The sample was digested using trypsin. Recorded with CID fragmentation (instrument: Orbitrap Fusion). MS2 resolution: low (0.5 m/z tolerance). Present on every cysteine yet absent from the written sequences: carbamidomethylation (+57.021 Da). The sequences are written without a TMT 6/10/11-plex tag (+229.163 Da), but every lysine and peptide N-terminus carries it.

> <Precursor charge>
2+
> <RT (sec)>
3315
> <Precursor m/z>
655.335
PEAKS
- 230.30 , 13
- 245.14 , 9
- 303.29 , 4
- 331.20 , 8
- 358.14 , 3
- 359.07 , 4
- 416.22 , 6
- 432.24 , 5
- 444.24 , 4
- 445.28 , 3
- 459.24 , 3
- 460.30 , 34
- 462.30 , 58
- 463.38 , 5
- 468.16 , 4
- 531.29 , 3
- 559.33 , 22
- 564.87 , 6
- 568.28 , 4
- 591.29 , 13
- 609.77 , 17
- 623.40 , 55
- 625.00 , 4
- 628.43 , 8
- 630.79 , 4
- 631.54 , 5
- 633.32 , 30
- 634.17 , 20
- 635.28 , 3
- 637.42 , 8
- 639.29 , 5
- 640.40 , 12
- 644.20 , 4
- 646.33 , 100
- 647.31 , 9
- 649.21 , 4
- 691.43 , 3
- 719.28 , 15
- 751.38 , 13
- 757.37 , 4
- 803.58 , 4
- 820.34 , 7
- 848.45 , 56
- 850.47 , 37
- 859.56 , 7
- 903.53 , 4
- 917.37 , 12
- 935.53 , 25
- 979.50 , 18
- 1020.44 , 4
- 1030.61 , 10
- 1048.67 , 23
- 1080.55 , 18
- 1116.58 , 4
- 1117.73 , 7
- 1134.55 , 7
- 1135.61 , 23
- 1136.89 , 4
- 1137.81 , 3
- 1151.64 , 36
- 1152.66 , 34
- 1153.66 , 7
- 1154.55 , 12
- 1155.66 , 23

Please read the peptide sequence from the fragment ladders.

At charge 2+, a precursor m/z of 655.335 gives a neutral mass of 1308.655 Da.

y ions in order from the C-terminus, measured from water plus a proton (19.018):
y ion 462.30: +443.28 = unidentified residues
y ion 591.29: +128.99 = E
y ion 751.38: +160.09 = C(+57.02)
y ion 850.47: +99.09 = V
y ion 979.50: +129.03 = E
Step from the final y ion to the whole peptide (MH+): 330.16 = T with the terminal +229.16

b series, N-terminal end first, starting from the mass of a proton (1.007):
b1 331.20: +330.19 = T with the terminal +229.16
b2 460.30: +129.10 = E
b3 559.33: +99.03 = V
b4 719.28: +159.95 = C(+57.02)
b5 848.45: +129.17 = E
b6 935.53: +87.08 = S
b7 1048.67: +113.14 = L/I
b8 1135.61: +86.94 = S
End of the b ladder to MH+ - H2O: 156.04 = R

The spectrum is assigned to TEVCESISR, calculated mass 1308.655 Da. The masses do not tell L from I, so that choice is not read from the ladders.

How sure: 0.99
Annotation:
245.14,y2-17
303.29,a1
331.20,b1
432.24,a2
444.24,y4-18
460.30,b2
462.30,y4
463.38,y4 isotope
531.29,a3
559.33,b3
591.29,y5
646.33,p-18(2+)
691.43,a4
719.28,b4
751.38,y6
848.45,b5
850.47,y7
917.37,b6-18
935.53,b6
979.50,y8
1030.61,b7-18
1048.67,b7
1117.73,b8-18
1135.61,b8